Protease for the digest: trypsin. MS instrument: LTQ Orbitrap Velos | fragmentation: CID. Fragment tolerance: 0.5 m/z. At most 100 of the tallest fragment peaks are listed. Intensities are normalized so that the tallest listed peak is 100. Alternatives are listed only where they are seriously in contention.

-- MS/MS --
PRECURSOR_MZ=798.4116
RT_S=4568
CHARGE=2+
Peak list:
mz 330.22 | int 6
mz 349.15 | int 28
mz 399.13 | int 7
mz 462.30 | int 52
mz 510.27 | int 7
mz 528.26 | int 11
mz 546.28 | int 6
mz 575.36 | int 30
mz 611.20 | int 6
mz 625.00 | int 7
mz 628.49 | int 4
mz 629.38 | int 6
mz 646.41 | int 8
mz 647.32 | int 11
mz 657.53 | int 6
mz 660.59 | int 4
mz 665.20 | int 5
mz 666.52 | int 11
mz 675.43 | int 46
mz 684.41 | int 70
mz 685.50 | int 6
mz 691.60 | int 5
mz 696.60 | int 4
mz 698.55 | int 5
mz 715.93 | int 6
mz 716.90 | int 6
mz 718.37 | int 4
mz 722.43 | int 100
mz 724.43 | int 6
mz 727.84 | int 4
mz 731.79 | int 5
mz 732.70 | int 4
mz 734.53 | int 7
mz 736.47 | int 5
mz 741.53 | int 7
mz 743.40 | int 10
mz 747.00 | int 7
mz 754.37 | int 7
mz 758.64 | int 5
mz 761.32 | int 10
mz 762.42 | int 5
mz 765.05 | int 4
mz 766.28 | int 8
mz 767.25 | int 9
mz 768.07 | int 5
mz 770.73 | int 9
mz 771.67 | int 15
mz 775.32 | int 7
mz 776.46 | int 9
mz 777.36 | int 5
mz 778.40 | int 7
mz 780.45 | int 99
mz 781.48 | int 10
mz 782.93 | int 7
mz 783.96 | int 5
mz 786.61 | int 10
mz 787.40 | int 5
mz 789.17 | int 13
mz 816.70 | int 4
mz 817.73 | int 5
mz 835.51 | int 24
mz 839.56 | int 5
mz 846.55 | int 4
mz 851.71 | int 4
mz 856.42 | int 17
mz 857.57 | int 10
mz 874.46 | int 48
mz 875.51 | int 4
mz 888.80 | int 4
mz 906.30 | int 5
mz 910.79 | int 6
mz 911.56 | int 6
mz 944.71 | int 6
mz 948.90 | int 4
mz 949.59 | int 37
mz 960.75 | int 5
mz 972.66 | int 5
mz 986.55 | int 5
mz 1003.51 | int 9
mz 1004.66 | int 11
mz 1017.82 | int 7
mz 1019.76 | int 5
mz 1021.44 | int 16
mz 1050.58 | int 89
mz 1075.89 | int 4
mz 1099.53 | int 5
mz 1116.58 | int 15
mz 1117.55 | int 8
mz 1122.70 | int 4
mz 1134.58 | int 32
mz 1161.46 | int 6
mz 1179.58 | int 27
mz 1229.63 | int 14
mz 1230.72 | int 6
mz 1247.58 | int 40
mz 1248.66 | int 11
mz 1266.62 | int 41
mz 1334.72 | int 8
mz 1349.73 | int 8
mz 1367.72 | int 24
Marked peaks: {"y(3) +SDK": 349.15, "y(4) +L": 462.30, "y(5) +I": 575.36, "y(6) +F": 722.43, "y(7) +I": 835.51, "y(8) +N": 949.59, "y(9) +T": 1050.58, "y(10) +E": 1179.58, "y(11) +S": 1266.62, "y(12) +T": 1367.72, "y(12)^2": 684.41, "b(3) +DIT": 330.22, "b(5) +SE": 546.28, "b(6) +T": 647.32, "b(7) +N": 761.32, "b(8) +I": 874.46, "b(9) +F": 1021.44, "b(10) +I": 1134.58, "b(11) +L": 1247.58, "b(12) +S": 1334.72, "y(12)-H2O": 1349.73, "y(12)-H2O^2": 675.43, "b(4)-H2O": 399.13, "b(5)-H2O": 528.26, "b(6)-H2O": 629.38, "b(7)-H2O": 743.40, "b(8)-H2O": 856.42, "b(9)-H2O": 1003.51, "b(10)-H2O": 1116.58, "b(11)-H2O": 1229.63, "b(7) isotope": 762.42, "b(8)-H2O isotope": 857.57, "b(8) isotope": 875.51}
Proposed sequence: DITSETNIFILSDK (prob. 99%)
PTMs: none
Elemental formula: C70H114N16O26
Monoisotopic mass: 1594.8090 Da
Mass error: -0.2 ppm
Bond coverage: 11 of 13
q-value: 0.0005
Precursor neutral mass: 1594.809 Da